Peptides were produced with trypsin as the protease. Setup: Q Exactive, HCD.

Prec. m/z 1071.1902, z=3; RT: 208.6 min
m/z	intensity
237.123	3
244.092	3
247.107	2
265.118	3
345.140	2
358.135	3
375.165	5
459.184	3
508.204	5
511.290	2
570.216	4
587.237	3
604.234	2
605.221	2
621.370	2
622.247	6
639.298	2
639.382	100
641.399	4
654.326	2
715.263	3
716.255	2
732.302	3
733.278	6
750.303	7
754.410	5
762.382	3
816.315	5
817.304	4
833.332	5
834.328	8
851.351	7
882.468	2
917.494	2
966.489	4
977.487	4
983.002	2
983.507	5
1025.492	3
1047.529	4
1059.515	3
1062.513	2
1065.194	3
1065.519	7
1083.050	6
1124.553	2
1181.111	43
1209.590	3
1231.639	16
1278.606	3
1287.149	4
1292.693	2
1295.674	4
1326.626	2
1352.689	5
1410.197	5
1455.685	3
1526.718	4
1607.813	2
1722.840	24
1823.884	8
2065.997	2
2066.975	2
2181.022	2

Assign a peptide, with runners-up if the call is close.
{"YTQDNQTPVAEMAVQ[Deamidated]IEGLRPDDPPGQLK": 0.90}

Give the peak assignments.
y6 (639.382) | y7 (754.410) | y9 (966.489) | y12 (1292.693) | y17(2+) (917.494) | y18(2+) (983.002) | y19(2+) (1047.529) | y20(2+) (1083.050) | y22(2+) (1181.111) | y23(2+) (1231.639) | y24(2+) (1295.674) | y25(2+) (1352.689) | y26(2+) (1410.197) | b2 (265.118) | b4 (508.204) | b5 (622.247) | b6 (750.303) | b7 (851.351) | y24-17(2+) (1287.149) | b2-18 (247.107) | b3-18 (375.165) | b5-18 (604.234) | b5-17 (605.221) | b6-18 (732.302) | b6-17 (733.278) | b7-17 (834.328) | b24-18(2+) (1326.626) | a2 (237.123) | precursor-18(3+) (1065.194) | precursor-17(3+) (1065.519) | internal QD (244.092) | internal TQD (345.140) | internal QDN (358.135) | internal TQDN (459.184) | y18(2+) 13C (983.507)

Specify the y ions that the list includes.
y6, y7, y9, y12, y17, y18, y19, y20, y22, y23, y24, y25 and y26.

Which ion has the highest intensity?
The ion at m/z 639.382 is y6, corresponding to the last 6 residues (PPGQLK), charge 1+.

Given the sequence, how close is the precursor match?
The expected m/z is 1071.1907, making the error -0.5 ppm.